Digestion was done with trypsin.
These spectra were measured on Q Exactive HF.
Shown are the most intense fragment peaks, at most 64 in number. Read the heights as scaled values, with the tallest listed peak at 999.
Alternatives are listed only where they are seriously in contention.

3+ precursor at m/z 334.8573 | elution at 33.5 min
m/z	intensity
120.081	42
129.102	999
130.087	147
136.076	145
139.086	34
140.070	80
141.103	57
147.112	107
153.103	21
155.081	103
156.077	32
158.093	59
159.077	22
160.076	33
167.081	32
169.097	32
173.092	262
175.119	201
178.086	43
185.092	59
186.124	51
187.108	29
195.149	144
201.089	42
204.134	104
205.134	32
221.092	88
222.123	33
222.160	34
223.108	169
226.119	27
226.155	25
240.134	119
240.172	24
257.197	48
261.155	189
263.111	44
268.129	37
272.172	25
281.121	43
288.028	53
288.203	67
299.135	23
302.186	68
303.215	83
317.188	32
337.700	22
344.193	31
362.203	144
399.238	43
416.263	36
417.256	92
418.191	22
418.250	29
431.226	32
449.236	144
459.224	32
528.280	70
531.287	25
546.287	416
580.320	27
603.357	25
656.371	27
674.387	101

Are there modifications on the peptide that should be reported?
No, none.

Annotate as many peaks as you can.
147.11 -> y1 | 204.13 -> y2 | 261.16 -> y3 | 362.20 -> y4 | 449.24 -> y5 | 546.29 -> y6 | 674.39 -> y7 | 337.70 -> y7 2+ | 201.09 -> b2 | 129.10 -> y1-H2O | 130.09 -> y1-NH3 | 186.12 -> y2-H2O | 187.11 -> y2-NH3 | 344.19 -> y4-H2O | 431.23 -> y5-H2O | 528.28 -> y6-H2O | 656.37 -> y7-H2O | 173.09 -> a2

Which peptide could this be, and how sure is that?
AEKKPSTGGK
Probability: 0.99
Not ruled out: none found